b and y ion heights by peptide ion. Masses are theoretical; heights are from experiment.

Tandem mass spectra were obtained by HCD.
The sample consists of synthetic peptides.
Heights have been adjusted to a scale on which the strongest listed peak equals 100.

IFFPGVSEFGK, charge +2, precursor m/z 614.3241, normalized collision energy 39
(1114.557 m/z, 1) y10|(967.488 m/z, 19) y9|(820.420 m/z, 100) y8|(723.367 m/z, 58) y7|(666.346 m/z, 16) y6
(567.277 m/z, 49) y5|(480.245 m/z, 16) y4|(410.714 m/z, 52) y8^2|(351.203 m/z, 46) y3|(261.160 m/z, 84) b2
(204.134 m/z, 24) y2|(147.113 m/z, 9) y1

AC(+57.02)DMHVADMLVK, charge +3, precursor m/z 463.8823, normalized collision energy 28
(1031.374 m/z, 13) b9|(912.497 m/z, 11) y8|(775.438 m/z, 28) y7|(676.370 m/z, 37) y6|(659.801 m/z, 100) y11^2
(615.201 m/z, 10) b5|(605.333 m/z, 5) y5|(579.786 m/z, 73) y10^2|(522.272 m/z, 18) y9^2|(490.306 m/z, 16) y4
(456.752 m/z, 34) y8^2|(359.265 m/z, 3) y3|(347.102 m/z, 3) b3|(308.104 m/z, 4) b5^2|(246.181 m/z, 14) y2
(232.075 m/z, 11) b2|(147.113 m/z, 38) y1

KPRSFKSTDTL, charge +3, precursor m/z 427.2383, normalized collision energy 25
(744.452 m/z, 1) b6|(616.357 m/z, 3) b5|(576.306 m/z, 80) y10^2|(574.807 m/z, 100) b10^2|(527.780 m/z, 1) y9^2
(524.283 m/z, 32) b9^2|(466.769 m/z, 6) b8^2|(382.256 m/z, 1) b3|(372.729 m/z, 1) b6^2|(233.150 m/z, 14) y2
(226.155 m/z, 1) b2|(132.102 m/z, 43) y1

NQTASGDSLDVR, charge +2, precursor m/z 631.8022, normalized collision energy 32
(1020.496 m/z, 85) y10|(989.417 m/z, 1) b10|(919.448 m/z, 62) y9|(848.411 m/z, 72) y8|(761.379 m/z, 37) y7
(704.357 m/z, 10) y6|(589.330 m/z, 34) y5|(559.247 m/z, 1) b6|(510.751 m/z, 1) y10^2|(502.226 m/z, 2) b5
(460.228 m/z, 1) y9^2|(424.709 m/z, 1) y8^2|(415.194 m/z, 2) b4|(389.214 m/z, 7) y3|(344.156 m/z, 16) b3
(274.187 m/z, 100) y2|(243.109 m/z, 71) b2|(175.119 m/z, 13) y1

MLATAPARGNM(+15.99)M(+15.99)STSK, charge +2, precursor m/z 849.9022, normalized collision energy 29
(1383.635 m/z, 33) y13|(1211.551 m/z, 100) y11|(784.382 m/z, 49) y15^2|(727.840 m/z, 73) y14^2|(692.321 m/z, 54) y13^2
(606.279 m/z, 32) y11^2|(488.254 m/z, 27) b5|(335.193 m/z, 37) y3|(316.169 m/z, 45) b3|(245.132 m/z, 82) b2
(234.145 m/z, 34) y2

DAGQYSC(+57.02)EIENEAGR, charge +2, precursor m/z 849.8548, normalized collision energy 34
(1327.558 m/z, 53) y11|(1164.495 m/z, 100) y10|(1077.463 m/z, 49) y9|(917.432 m/z, 35) y8|(788.390 m/z, 53) y7
(675.306 m/z, 62) y6|(622.247 m/z, 4) b6|(546.263 m/z, 45) y5|(539.235 m/z, 2) y9^2|(535.215 m/z, 16) b5
(432.220 m/z, 18) y4|(372.151 m/z, 41) b4|(303.178 m/z, 36) y3|(244.093 m/z, 30) b3|(232.140 m/z, 23) y2
(187.071 m/z, 69) b2|(175.119 m/z, 23) y1

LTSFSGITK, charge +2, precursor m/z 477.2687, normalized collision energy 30
(840.446 m/z, 40) y8|(739.398 m/z, 100) y7|(652.366 m/z, 17) y6|(593.293 m/z, 5) b6|(505.298 m/z, 21) y5
(420.727 m/z, 2) y8^2|(418.266 m/z, 7) y4|(361.245 m/z, 3) y3|(248.160 m/z, 14) y2|(215.139 m/z, 33) b2
(147.113 m/z, 14) y1